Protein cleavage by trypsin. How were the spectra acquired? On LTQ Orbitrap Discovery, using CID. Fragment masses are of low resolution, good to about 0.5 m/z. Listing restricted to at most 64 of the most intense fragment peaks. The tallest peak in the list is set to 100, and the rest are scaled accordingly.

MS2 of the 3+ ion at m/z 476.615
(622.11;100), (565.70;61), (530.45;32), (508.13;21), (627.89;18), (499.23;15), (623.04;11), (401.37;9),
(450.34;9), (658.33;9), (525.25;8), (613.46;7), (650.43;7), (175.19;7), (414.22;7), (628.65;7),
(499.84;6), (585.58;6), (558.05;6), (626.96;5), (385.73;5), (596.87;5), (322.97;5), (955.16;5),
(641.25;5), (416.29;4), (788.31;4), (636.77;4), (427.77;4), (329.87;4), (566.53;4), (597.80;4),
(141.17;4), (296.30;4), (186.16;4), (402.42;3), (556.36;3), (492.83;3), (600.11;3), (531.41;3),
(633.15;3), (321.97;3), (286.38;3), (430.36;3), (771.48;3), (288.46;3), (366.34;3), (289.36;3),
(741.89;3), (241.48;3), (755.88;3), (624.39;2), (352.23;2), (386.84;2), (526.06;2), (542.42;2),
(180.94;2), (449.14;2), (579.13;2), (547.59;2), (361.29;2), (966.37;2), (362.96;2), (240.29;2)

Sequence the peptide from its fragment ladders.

With m/z 476.615 and charge 3+, the precursor has a neutral mass of 1426.823 Da.

In the y series, reading runs from the C-terminus and begins at water plus a proton (19.018):
y1 175.19: +156.17 = R
y3 401.37: +226.18 = tentatively E + P, or L/I + L/I, order unknown
y4 530.45: +129.08 = E
y5 658.33: +127.88 = K/Q
Whole peptide (MH+) minus the last y ion: 769.50 = unidentified residues

b ladder from the N-terminus, baseline proton = 1.007:
b1 186.16: +185.15 = K/Q with the terminal +57.02
b3 414.22: +228.06 = tentatively D + L/I, or E + V, or M + P, or N + N, order unknown
b4 542.42: +128.20 = K/Q

Joining the ladders at b 542.42 and y 658.33: 228.09 = tentatively D + L/I, or E + V, or M + P, or N + N, order unknown

Combined: [Carbamidomethyl]-(K/Q)<gap 228.06>(K/Q)<gap 228.09>(K/Q)E<gap 226.18>R. These steps give only the mass of each gap.

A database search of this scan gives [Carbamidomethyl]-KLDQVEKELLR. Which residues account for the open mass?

The gap of 228.06 is LD, calculated 228.111.
The gap of 228.09 is VE, calculated 228.111.
The gap of 226.18 is LL, calculated 226.168.
Its calculated mass is 1426.814 Da, and the precursor gives 1426.823.

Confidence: strong
Close rivals: K[Carbamidomethyl]LDQVEKELLR (very weak)
Explained peaks, taking the likeliest candidate: y1 175.19, y3 401.37, y4 530.45, y5 658.33, y5^2 329.87, y8^2 508.13, y9^2 565.70, y10^2 622.11, b1 186.16, b3 414.22, b4 542.42, b4-17 525.25, y8-18^2 or y8-17^2 499.23, y3 isotope 402.42, b4-17 isotope 526.06, y4 isotope 531.41